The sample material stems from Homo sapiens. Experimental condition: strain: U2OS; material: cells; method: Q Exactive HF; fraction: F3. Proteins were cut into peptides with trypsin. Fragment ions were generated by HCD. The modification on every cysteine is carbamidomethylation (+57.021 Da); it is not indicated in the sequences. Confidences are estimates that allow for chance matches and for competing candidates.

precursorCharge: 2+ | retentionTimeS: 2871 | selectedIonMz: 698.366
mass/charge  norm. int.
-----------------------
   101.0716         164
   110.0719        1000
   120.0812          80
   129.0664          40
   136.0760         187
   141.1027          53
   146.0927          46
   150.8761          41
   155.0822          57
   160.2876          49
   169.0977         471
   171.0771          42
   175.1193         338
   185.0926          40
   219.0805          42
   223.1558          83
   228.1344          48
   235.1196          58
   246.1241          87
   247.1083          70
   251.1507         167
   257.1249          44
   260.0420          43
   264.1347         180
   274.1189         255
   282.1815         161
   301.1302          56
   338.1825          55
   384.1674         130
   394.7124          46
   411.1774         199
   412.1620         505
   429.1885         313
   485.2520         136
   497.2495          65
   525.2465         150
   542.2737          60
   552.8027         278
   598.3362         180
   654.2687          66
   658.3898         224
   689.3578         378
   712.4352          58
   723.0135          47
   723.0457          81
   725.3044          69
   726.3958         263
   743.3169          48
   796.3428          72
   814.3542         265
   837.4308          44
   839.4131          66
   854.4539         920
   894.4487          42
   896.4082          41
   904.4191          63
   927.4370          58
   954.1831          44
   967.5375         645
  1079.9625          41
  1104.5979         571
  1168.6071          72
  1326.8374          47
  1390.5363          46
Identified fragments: y1 175.1193, y2 338.1825, y3 485.2520, y4 598.3362, y5 726.3958, y6 854.4539, y7 967.5375, y8 1104.5979, y8++ 552.8027, b3 429.1885, b4 542.2737, y6-NH3 837.4308, b2-H2O 274.1189, b3-H2O 411.1774, b3-NH3 412.1620, b4-NH3 525.2465, b7-NH3 894.4487, a1 101.0716, a2 264.1347, precursor-H2O++ 689.3578, internal-HL-CO 223.1558, internal-HL 251.1507, internal-QQ 257.1249, internal-YH 301.1302, immonium H 110.0719, immonium F 120.0812, immonium Y 136.0760
Candidate sequences:
  QYHLQQLFYR, confident
Modified residues: none | Theoretical neutral mass: 1394.7095 Da | Bonds covered: 8 of 9 | Source protein: Zinc transporter ZIP6 (SLC39A6, Q13433) | Taxon: Homo sapiens | Neutral mass: 1394.717 Da | Stretches of unproven order: Q1-Y2